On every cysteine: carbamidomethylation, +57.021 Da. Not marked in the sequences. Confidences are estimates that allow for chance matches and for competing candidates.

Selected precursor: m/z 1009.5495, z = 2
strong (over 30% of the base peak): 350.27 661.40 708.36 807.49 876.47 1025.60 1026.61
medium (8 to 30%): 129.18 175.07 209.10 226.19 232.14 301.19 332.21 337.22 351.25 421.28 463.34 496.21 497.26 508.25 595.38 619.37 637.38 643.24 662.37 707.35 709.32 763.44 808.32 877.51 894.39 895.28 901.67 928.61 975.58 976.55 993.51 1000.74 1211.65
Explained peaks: y5 (463.34); y7 (661.40); y10 (928.61); y11 (1025.60); y13 (1211.65); b3 (350.27); b4 (421.28); b5 (508.25); b6 (637.38); b7 (708.36); b8 (807.49); b9 (894.39); b10 (993.51); y1-H2O (129.18); y3-H2O (301.19); b3-H2O (332.21); b6-H2O (619.37); b9-H2O (876.47); b10-H2O (975.58); precursor-H2O++ (1000.74); b3 isotope (351.25); y7 isotope (662.37); b7 isotope (709.32); b8 isotope (808.32); b9-H2O isotope (877.51); b9 isotope (895.28); y11 isotope (1026.61)
Potential peptides:
  VLHASEAVSVPGPIPTSGTAK, 99%
Elemental formula: C89H148N24O29
Calculated monoisotopic mass: 2017.0844 Da
Matched intensity: 83%
Organism: Mycolicibacterium smegmatis
Neutral mass: 2017.084 Da

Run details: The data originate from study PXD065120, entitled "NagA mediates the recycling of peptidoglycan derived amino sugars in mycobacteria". The sample is from Mycolicibacterium smegmatis. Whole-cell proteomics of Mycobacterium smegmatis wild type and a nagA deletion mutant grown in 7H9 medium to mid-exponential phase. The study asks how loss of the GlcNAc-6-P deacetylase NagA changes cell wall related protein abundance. Experimental condition: material: whole cells; medium: Middlebrook 7H9; time: mid-exponential phase (OD600 0.8); genotype: nagA deletion mutant. The proteins had been digested by trypsin. Tandem mass spectra were obtained on Orbitrap Fusion. Fragment m/z values are accurate only to about 0.5.